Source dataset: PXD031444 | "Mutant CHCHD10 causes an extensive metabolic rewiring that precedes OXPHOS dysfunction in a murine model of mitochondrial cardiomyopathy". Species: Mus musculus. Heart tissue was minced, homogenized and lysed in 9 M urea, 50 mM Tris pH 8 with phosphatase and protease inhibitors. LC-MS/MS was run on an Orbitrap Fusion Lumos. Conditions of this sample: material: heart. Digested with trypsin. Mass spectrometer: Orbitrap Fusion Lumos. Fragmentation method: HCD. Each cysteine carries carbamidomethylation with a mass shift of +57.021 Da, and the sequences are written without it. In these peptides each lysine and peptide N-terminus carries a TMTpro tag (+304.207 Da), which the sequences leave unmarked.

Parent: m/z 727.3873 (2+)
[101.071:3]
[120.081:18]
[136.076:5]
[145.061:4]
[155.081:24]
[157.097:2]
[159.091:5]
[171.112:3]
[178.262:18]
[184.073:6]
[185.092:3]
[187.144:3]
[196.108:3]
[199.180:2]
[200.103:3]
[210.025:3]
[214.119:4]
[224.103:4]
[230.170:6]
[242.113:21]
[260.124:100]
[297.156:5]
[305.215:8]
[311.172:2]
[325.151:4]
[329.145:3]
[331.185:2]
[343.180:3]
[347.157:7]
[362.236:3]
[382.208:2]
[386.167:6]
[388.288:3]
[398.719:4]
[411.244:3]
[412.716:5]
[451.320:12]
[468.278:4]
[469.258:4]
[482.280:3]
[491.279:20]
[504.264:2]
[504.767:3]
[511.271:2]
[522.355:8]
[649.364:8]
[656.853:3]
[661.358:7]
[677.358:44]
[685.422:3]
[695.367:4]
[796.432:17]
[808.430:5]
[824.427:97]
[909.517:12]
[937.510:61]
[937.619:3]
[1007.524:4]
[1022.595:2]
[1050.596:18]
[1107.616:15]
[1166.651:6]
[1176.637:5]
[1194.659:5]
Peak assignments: 260.12 y3 +PGS; 347.16 y4 +S; 362.24 b1 +G; 491.28 b2 +E; 677.36 b3 +W; 824.43 b4 +F; 937.51 b5 +L; 1050.60 b6 +L; 1107.62 b7 +G; 1194.66 b8 +S; 145.06 y2-H2O; 242.11 y3-H2O; 329.15 y4-H2O; 386.17 y5-H2O; 1176.64 b8-H2O; 649.36 a3; 796.43 a4; 909.52 a5; 1022.60 a6; 1166.65 a8; 155.08 internal PG; 157.10 internal SP-CO; 171.11 internal LG; 185.09 internal SP; 120.08 imm F; 159.09 imm W; 305.22 whole tag
First choice: GEWFLLGSPGS, 99%
Modified residues: only the fixed ones
Molecular formula: C62[13C]7H101N13[15N]2O19
Calculated monoisotopic mass: 1452.7574 Da
Error: +1.8 ppm
Cleavages seen: 8 of 10